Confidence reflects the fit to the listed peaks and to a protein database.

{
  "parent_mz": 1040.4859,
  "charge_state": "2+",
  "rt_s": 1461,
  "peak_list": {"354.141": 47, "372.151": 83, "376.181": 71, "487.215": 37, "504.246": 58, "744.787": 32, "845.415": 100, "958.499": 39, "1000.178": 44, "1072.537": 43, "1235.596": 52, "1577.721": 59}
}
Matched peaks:
* 376.181 = y3 +NDK
* 504.246 = y4 +Q
* 845.415 = y7 +NNI
* 958.499 = y8 +I
* 1072.537 = y9 +N
* 1577.721 = y13
* 1235.596 = b11
* 487.215 = y4-NH3
* 372.151 = b4-H2O
Potential peptides:
- SNTSINNNYNINNIQNDK, probability 90%
Molecular formula: C84H134N28O34 | Error: -2.2 ppm | Intensity explained: 81% | Bond coverage: 6 of 17 | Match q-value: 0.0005 | Residues the ladder does not order: S1-I5, N6-Y9, N12-I14, N16-K18

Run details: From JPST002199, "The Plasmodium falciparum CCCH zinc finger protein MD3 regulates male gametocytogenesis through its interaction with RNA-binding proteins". BioID proximity labelling in gametocytes, streptavidin enrichment of biotinylated proteins, then LC-MS/MS proteomics. Digestion enzyme: trypsin. The data were collected using HCD fragmentation.